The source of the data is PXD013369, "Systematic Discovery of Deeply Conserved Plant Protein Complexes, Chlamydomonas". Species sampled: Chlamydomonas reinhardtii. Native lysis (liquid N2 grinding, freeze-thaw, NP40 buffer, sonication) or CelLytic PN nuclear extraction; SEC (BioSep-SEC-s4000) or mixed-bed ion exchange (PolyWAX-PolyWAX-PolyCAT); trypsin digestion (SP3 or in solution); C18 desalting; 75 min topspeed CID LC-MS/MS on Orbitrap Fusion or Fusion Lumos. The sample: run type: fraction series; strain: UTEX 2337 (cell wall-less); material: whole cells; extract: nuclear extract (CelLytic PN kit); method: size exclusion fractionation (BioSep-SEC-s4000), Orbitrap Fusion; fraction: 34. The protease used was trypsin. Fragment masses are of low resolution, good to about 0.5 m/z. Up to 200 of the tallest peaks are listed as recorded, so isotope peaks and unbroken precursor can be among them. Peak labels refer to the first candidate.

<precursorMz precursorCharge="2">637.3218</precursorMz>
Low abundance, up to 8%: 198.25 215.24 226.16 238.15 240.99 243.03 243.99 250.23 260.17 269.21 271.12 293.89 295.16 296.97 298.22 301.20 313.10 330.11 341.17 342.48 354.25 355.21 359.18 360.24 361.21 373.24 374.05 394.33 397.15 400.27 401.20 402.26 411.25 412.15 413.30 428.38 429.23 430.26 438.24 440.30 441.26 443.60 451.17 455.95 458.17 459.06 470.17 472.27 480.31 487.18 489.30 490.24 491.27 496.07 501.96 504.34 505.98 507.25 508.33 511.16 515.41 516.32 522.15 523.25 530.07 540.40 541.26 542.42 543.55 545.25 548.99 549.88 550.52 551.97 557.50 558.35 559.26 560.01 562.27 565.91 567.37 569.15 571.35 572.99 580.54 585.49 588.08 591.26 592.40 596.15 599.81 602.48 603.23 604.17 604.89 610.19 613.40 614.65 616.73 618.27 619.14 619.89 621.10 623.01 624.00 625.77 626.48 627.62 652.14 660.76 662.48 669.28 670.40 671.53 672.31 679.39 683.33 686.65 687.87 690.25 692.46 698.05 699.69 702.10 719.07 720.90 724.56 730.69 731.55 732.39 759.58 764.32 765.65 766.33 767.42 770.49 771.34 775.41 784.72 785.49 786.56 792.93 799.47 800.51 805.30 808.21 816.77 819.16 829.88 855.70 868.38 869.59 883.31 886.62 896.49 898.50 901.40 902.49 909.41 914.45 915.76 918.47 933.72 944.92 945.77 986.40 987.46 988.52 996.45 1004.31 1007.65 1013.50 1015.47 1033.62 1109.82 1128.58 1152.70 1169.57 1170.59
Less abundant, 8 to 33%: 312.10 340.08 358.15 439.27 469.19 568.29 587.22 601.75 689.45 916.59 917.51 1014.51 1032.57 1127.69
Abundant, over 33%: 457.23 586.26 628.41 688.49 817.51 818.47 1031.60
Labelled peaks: y2 +LK 260.17, y3 +L 373.24, y4 +M 504.34, y5 +S 591.26, y6 +P 688.49, y7 +E 817.51, y8 +V 916.59, y9 +D 1031.60, y10 2+ +A 551.97, y11 2+ +G 580.54, b5 358.15, b6 +V 457.23, b7 +E 586.26, b8 +P 683.33, b9 +S 770.49, b10 +M 901.40, b11 +L 1014.51, b12 +L 1127.69, y7-H2O 799.47, b5-H2O 340.08, b6-H2O 439.27, b7-H2O 568.29, a4 215.24, a6 429.23, a7 558.35, p-H2O 2+ 628.41, b5 isotope 359.18, y3 isotope 374.05, b6-H2O isotope 440.30, b6 isotope 458.17, b7-H2O isotope 569.15, b7 isotope 587.22, y5 isotope 592.40, y6 isotope 689.45, b9 isotope 771.34, y7-H2O isotope 800.51, y7 isotope 818.47, b10 isotope 902.49, y8 isotope 917.51, b11 isotope 1015.47, y9 isotope 1032.57, b12 isotope 1128.58
Best hit: GGGADVEPSMLLK [almost certain]
PTMs: none
Precursor mass error: -7.3 ppm
Matched intensity: 70%
Backbone bonds with an ion: 11 of 12
Protein's organism: Chlamydomonas reinhardtii
Precursor neutral mass: 1272.629 Da
Order not fixed by the main ion series: none